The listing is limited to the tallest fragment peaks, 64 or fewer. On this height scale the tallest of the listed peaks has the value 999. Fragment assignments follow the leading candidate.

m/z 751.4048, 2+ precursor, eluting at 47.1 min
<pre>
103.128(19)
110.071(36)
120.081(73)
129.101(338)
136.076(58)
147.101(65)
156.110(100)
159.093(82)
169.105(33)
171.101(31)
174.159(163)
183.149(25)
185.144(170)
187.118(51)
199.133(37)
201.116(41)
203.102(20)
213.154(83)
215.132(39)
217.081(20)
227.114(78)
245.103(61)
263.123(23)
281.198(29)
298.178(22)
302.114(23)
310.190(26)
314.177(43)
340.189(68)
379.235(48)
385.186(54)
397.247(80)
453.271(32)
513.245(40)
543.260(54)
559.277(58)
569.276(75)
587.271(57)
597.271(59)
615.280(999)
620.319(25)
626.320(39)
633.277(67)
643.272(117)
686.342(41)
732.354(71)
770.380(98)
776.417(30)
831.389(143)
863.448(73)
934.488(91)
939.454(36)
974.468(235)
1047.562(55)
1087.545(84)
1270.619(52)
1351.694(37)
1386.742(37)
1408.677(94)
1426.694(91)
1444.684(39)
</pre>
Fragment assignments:
y4+ 385.19
y5+ 513.25
y6+ 626.32
y8+ 770.38
y10+ 974.47
y11+ 1087.55
y14-NH3++ 686.34
b4-H2O+ 397.25
Imm-H 110.07
Imm-F 120.08
Interpretation: LVTTIGFGSLQAGTH (prob. 90%)
Modifications: none
Elemental formula: C67H108N18O21
Mass error: +0.9 ppm
Bonds covered: 6 of 14
Neutral mass: 1500.795 Da
Cleavage: one end was not made by the enzyme
Residues whose order the peaks leave open: L1-T4, G6-F7, G8-S9, A12-H15

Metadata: The digesting enzyme was trypsin.